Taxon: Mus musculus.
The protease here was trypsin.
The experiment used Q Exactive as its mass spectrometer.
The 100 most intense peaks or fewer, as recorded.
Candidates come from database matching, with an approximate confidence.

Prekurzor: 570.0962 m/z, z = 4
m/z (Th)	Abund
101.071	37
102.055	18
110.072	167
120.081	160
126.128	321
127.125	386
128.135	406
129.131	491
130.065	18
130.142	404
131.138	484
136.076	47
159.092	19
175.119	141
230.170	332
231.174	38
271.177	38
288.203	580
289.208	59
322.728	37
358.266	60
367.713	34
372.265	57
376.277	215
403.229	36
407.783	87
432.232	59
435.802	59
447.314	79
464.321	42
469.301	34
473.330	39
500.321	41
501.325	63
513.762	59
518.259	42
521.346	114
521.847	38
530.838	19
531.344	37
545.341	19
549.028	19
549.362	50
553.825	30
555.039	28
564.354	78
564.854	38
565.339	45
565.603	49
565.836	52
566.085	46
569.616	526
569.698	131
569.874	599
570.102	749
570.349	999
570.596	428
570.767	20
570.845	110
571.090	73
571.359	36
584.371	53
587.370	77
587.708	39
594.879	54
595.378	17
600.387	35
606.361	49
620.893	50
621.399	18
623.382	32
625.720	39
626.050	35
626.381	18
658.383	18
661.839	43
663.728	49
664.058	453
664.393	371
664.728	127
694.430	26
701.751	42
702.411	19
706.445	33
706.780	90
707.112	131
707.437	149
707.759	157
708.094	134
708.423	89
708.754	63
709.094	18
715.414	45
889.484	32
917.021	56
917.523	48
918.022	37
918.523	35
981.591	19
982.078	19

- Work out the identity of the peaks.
  288.203 y2, 129.131 reporter ion, 131.138 reporter ion, 664.058 b12 3+, 128.135 reporter ion, 130.142 reporter ion, 127.125 reporter ion, 664.393 b12 3+ M+1, 230.170 tag ion, 126.128 reporter ion, 120.081 F immonium, 175.119 y1, 664.728 b12 3+ M+2, 521.346 b6 2+, 407.783 b4 2+, 587.370 b10 3+, 289.208 y2 M+1, 372.265 b3 2+, 594.879 b7 2+, 565.836 prec-NH3 4+, 565.603 prec-H2O 4+, 566.085 prec-NH3 4+ M+1, 464.321 b5 2+, 701.751 b13 3+, 518.259 y4, 587.708 b10 3+ M+1, 625.720 b11 3+, 521.847 b6 2+ M+1, 271.177 y2-NH3, 231.174 tag ion M+1, 322.728 b2 2+, 403.229 y3, 626.050 b11 3+ M+1, 549.028 b9 3+, 626.381 b11 3+ M+2, 595.378 b7 2+ M+1

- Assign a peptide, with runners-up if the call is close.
  [TMT6plex]-K[TMT6plex]GVAINFVK[TMT6plex]N[Deamidated]DDIR (confidence 95%)

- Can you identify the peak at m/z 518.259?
  Peak at m/z 518.259, assigned y4: the last 4 residues (DDIR), charge 1+.

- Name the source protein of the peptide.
  Eukaryotic initiation factor 4A-III (Eif4a3, Q91VC3), residues 374 to 387; the same sequence is also encoded elsewhere (other genes: 2).

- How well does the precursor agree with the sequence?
  The error is +4.2 ppm relative to the theoretical m/z of 570.0938.